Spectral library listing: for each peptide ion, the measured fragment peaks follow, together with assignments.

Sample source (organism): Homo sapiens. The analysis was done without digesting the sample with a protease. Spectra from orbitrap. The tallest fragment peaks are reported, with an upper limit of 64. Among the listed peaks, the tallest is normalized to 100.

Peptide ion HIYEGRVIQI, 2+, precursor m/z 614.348
977.54 <100> = y8+
223.16 <76> = a2+
129.10 <75>
110.07 <55> = imm. H
251.15 <28> = b2+
1090.63 <26> = y9+
216.14 <18>
86.10 <15> = imm. L/I
864.46 <12>
685.44 <11> = y6+
136.08 <11> = imm. Y
814.48 <10> = y7+
178.13 <9>
246.18 <7>
239.16 <7>
396.20 <7> = b3-H2O+
138.07 <5>
781.36 <5>
242.15 <5> = y2-H2O+
333.22 <5>
894.45 <4>
293.11 <4> = YE internal
395.24 <4>
550.26 <4>
195.11 <4>
600.32 <3>
557.81 <3>
422.16 <3>
249.16 <3>
548.80 <3> = b9++
866.45 <3>
219.11 <3>
960.51 <3> = y8-NH3+
206.13 <3>
846.45 <3>
378.69 <3> = b6++
1099.56 <3>
543.78 <3>
506.24 <2> = YEGR internal
718.39 <2>
247.11 <2>
229.16 <2>
212.14 <2>
484.77 <2> = b8++
101.11 <2>
376.15 <2>
605.33 <2>
701.38 <2>
588.28 <2>
243.13 <2> = y2-NH3+
940.53 <2>
838.42 <2> = b7-NH3+
981.49 <2>
414.22 <2> = b3+
357.19 <2>
259.09 <2>
197.13 <2>
605.82 <2>
963.46 <2>
652.26 <2>
167.12 <2>
260.16 <2> = y2+
569.23 <2>
277.12 <2>
Confidence: very high

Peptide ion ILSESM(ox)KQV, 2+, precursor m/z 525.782
86.10 <100> = imm. L/I
199.18 <65> = a2+
129.10 <29>
233.13 <23>
227.18 <21> = b2+
824.39 <18> = y7+
84.08 <16> = imm. K-NH3
169.13 <12>
118.09 <11> = y1+
173.13 <10> = LS-CO internal
760.39 <10> = y7-CH4SO+
363.17 <10> = SM(ox)K internal
229.12 <9> = y2-NH3+
643.31 <8>
374.24 <8> = y3+
74.06 <8>
608.31 <7> = y5+
707.31 <7>
276.14 <6> = M(ox)K internal
743.36 <6>
790.34 <6>
235.08 <6> = SM(ox) internal
579.24 <6>
844.40 <5>
84.05 <5> = imm. E-H2O
689.29 <5>
102.06 <5> = imm. E
451.15 <5>
110.07 <5>
807.36 <4> = y7-NH3+
101.07 <4> = imm. Q
433.14 <4>
721.36 <4>
197.13 <4>
435.20 <4>
370.67 <4>
413.70 <4>
217.08 <4> = SE internal
171.11 <3>
201.12 <3> = LS internal
136.08 <3>
422.70 <3>
228.14 <3> = y2-H2O+
214.72 <3>
937.47 <3> = y8+
371.24 <3>
544.31 <3> = y5-CH4SO+
183.11 <3> = LS-H2O internal
261.13 <3>
625.30 <3>
189.12 <3>
521.28 <3> = y4+
515.24 <3>
798.53 <3>
806.37 <3> = y7-H2O+
726.34 <3>
189.09 <3> = SE-CO internal
660.31 <3>
873.48 <3>
673.25 <2>
297.16 <2>
531.27 <2>
288.15 <2>
809.37 <2>
Confidence: very high

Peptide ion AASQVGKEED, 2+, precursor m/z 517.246
129.10 <100>
84.08 <51> = imm. K-NH3
577.25 <47> = y5+
115.09 <42> = a2+
216.10 <39>
676.32 <35> = y6+
143.08 <33> = b2+
186.12 <18>
134.05 <17> = y1+
226.16 <15>
105.07 <13>
315.17 <13> = SQV internal
414.23 <12> = VGKE internal
787.35 <12> = y7-NH3+
201.14 <11>
457.24 <10> = b5+
543.28 <9>
245.08 <9> = y2-H2O+
520.23 <9> = y4+
84.05 <8> = imm. E-H2O
213.01 <8>
181.06 <8>
393.69 <8> = y7-H2O++
297.16 <7> = SQV-H2O internal
340.16 <7> = b4-H2O+
200.14 <7>
285.19 <7> = VGK internal
444.21 <7> = GKEE internal
241.08 <6>
358.17 <6> = b4+
414.18 <6>
102.06 <6> = imm. E
525.27 <6>
237.11 <6>
230.11 <6> = b3+
559.23 <5> = y5-H2O+
110.07 <5>
502.02 <5>
198.09 <5>
428.69 <5>
183.11 <5>
72.08 <4> = imm. V
771.40 <4> = b8+
658.30 <4> = y6-H2O+
437.69 <4> = y8-NH3++
185.09 <4>
426.20 <4>
374.12 <4> = y3-H2O+
159.08 <4>
891.40 <4> = y8+
654.31 <4>
423.20 <4>
141.10 <4>
269.13 <4>
247.14 <4>
354.25 <4>
611.32 <4>
758.37 <4>
337.19 <4>
392.13 <4> = y3+
629.33 <3>
396.22 <3>
375.20 <3>
259.09 <3>
Confidence: very high

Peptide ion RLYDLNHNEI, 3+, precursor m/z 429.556
359.03 <100>
341.02 <34>
548.28 <26> = b4+
775.41 <25> = b6+
110.07 <20> = imm. H
513.76 <15> = b8++
149.05 <14>
136.08 <11> = imm. Y
456.74 <10> = b7++
167.06 <10>
1137.55 <8> = b9-H2O+
505.25 <7> = b8-NH3++
132.10 <7> = y1+
252.11 <6>
578.28 <6> = b9++
270.19 <6> = b2+
173.13 <6>
442.74 <5>
433.26 <5> = b3+
120.08 <5>
448.23 <4> = b7-NH3++
383.23 <4>
129.10 <4>
434.23 <4>
225.04 <3>
439.30 <3>
324.99 <3>
491.25 <3>
499.76 <3>
661.37 <3> = b5+
286.18 <3>
157.13 <3>
343.00 <3>
560.76 <3>
197.13 <2>
201.12 <2>
102.06 <2> = imm. E
118.09 <2>
912.47 <2> = b7+
514.26 <2>
219.15 <2>
157.11 <2>
235.08 <2>
555.77 <2>
405.26 <2> = a3+
678.39 <2>
757.40 <2> = b6-H2O+
91.06 <2>
242.20 <2> = a2+
212.76 <2>
504.75 <2> = b8-H2O++
366.15 <2> = NHN internal
465.25 <1>
145.06 <1>
215.14 <1>
183.11 <1>
758.38 <1> = b6-NH3+
363.14 <1>
476.30 <1>
434.74 <1>
531.26 <1> = b4-NH3+
495.20 <1> = NHNE internal
747.41 <1> = a6+
564.29 <1>
Confidence: very high

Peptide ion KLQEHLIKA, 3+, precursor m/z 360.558
84.08 <100> = imm. K-NH3
129.10 <66>
86.10 <47> = imm. L/I
110.07 <28> = imm. H
1062.63 <21>
619.32 <19> = b5-NH3+
218.15 <17> = y2+
591.33 <13>
821.45 <12> = y7-NH3+
951.56 <11> = y8+
621.34 <11>
342.19 <10>
749.43 <9> = b6+
90.06 <8> = y1+
349.21 <6>
636.35 <6> = b5+
710.42 <6> = y6+
131.12 <5>
508.25 <5> = LQEH internal
197.17 <5>
366.71 <5> = b6-NH3++
380.19 <5> = EHL internal
199.18 <5>
122.08 <5>
732.40 <5> = b6-NH3+
242.19 <5> = b2+
251.15 <5>
201.12 <5> = y2-NH3+
272.19 <5>
331.24 <4>
734.42 <4>
242.15 <4>
803.44 <4>
267.11 <4>
604.31 <4>
491.23 <4>
593.34 <4>
482.26 <4> = b4-NH3+
136.08 <4>
318.68 <4> = b5++
84.05 <4> = imm. E-H2O
444.32 <3> = y4+
147.11 <3>
410.74 <3> = y7-H2O++
331.19 <3>
423.25 <3> = b7-NH3++
172.10 <3>
304.68 <3>
364.23 <3> = HLI internal
353.22 <3> = b3-NH3+
496.30 <3>
120.08 <3>
85.07 <3>
378.14 <3>
581.38 <3> = y5+
184.10 <2>
395.17 <2> = QEH internal
102.06 <2> = imm. E
493.28 <2> = EHLI internal
548.31 <2>
471.28 <2>
603.33 <2>
346.22 <2>
419.74 <2> = y7++
Confidence: very high

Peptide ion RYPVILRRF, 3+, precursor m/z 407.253
358.23 <100>
86.10 <31> = imm. L/I
401.58 <21> = precursor-NH3+++
900.58 <20> = y7+
320.17 <20> = b2+
574.35 <17> = y4-NH3+
516.29 <17> = b4+
110.07 <15>
352.55 <15>
120.08 <13> = imm. F
687.43 <12> = y5-NH3+
1160.69 <12>
129.10 <11>
947.49 <10>
1063.64 <9> = y8+
377.26 <8>
930.46 <8>
136.08 <7> = imm. Y
1202.72 <7>
916.57 <6>
233.13 <6>
387.57 <5>
898.57 <5> = b7+
488.31 <4>
821.40 <4>
417.22 <4> = b3+
488.24 <4>
507.32 <4>
461.26 <3> = y3-NH3+
427.28 <3>
410.20 <3>
629.38 <3> = b5+
175.12 <3>
710.33 <3>
132.10 <3>
195.12 <3>
292.13 <3>
424.20 <3>
112.09 <3> = imm. R-NH3
310.83 <2>
479.73 <2>
275.15 <2>
292.17 <2> = a2+
166.09 <2> = y1+
499.27 <2> = b4-NH3+
352.23 <2>
528.33 <2>
213.33 <2>
115.09 <2>
601.38 <2> = a5+
546.28 <2>
549.35 <2>
157.11 <2>
186.61 <2>
169.13 <2>
244.65 <2>
537.32 <2>
540.36 <2>
504.77 <2>
619.39 <1>
175.09 <1>
838.42 <1>
322.19 <1> = y2+
786.49 <1> = y6-NH3+
Confidence: very high